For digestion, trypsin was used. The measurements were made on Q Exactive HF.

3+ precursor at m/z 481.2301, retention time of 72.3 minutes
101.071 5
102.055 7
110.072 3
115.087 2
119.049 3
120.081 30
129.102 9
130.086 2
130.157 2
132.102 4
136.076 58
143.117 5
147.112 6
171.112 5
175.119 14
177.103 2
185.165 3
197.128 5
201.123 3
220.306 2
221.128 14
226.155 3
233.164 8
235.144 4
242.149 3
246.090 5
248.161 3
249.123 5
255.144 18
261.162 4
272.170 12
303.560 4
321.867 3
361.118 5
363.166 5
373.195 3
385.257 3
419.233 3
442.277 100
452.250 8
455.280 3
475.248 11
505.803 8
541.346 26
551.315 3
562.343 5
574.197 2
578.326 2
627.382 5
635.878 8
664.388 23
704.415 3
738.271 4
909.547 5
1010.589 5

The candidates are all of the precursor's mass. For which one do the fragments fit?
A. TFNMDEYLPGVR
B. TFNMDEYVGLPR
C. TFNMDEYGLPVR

Selected: B, TFNMDEYVGLPR.

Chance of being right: 99%
Fragment matches: {"442.277": "y_4", "136.076": "imm. Y", "120.081": "imm. F", "541.346": "y_5", "255.144": "y_2-NH3", "175.119": "y_1", "221.128": "a_2", "272.170": "y_2", "102.055": "imm. E", "363.166": "b_3", "361.118": "int(NMD)", "171.112": "int(GL)", "249.123": "b_2", "246.090": "int(NM)", "143.117": "int(GL-CO)", "738.271": "b_6", "704.415": "y_6", "385.257": "y_3"}